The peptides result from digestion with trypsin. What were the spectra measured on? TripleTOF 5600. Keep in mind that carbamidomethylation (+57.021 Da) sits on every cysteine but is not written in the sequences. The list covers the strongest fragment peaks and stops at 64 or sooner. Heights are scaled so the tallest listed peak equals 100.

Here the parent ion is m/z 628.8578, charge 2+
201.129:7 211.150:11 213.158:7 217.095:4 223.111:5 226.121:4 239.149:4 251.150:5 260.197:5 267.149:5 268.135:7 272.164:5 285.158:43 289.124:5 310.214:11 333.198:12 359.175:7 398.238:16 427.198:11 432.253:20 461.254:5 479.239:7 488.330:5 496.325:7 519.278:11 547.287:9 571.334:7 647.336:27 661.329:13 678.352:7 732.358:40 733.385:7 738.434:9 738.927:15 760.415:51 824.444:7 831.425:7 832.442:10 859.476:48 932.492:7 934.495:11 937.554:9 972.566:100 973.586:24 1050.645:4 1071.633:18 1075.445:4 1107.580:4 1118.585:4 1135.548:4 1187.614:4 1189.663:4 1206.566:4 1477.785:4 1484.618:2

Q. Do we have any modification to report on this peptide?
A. None.

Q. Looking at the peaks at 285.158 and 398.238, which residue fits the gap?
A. The gap amounts to 113.080; the matching residue is leucine or isoleucine (L/I) at residue mass 113.084.

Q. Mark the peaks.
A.
ion	m/z
y8	972.566
y6	760.415
y7	859.476
b3	285.158
y5	647.336
y9	1071.633
b4	398.238
internal VL	213.158
b3-H2O	267.149

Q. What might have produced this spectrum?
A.
* NAVLVIQSAWR [99%]

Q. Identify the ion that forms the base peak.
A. The annotation at m/z 972.566 is y8, which stands for the last 8 residues (LVIQSAWR), charge 1+.

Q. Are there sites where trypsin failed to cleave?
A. Zero.